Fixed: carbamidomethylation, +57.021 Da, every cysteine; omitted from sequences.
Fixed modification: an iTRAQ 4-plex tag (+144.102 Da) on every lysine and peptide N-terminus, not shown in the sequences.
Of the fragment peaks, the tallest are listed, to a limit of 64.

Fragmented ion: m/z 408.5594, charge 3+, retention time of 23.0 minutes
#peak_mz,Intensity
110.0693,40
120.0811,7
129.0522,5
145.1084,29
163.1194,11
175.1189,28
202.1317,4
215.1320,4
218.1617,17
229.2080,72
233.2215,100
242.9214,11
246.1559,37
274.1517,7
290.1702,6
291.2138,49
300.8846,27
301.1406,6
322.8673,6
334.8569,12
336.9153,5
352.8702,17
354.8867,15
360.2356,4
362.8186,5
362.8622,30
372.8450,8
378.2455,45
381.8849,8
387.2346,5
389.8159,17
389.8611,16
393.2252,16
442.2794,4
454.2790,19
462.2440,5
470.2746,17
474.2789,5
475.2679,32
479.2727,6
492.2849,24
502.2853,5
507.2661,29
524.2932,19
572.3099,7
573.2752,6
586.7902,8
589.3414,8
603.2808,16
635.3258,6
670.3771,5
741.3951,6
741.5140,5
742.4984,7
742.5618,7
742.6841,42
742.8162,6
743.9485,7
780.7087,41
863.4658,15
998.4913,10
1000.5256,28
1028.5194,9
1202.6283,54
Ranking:
* TFNQPNSK (prob. 99%)
Mods: only the fixed ones | Bonds covered: 7 of 7 | From protein: PilC2 (Q51019) | Location: 486-493 | Protein's organism: Neisseria gonorrhoeae | Observed mass: 1222.656 Da
Marked peaks:
120.0811,imm F
145.1084,cleaved tag
218.1617,a1
246.1559,b1
291.2138,y1
360.2356,y2-H2O
378.2455,y2
393.2252,b2
474.2789,y3-H2O
479.2727,a3
492.2849,y3
507.2661,b3
572.3099,y4-NH3
589.3414,y4
635.3258,b4

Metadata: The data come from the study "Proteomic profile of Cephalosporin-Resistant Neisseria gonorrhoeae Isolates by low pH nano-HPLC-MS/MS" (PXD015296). Organism: Neisseria gonorrhoeae. Recorded for this sample: material: cells; medium: GC agar; time: 20 h growth; extract: whole-cell lysate, tryptic peptides; itraq channels: reference strain ATCC 49226 (114) and three cephalosporin-resistant clinical isolates (115, 116, 117). Proteins were proteolysed with trypsin. Measurements were performed with Q Exactive as the instrument.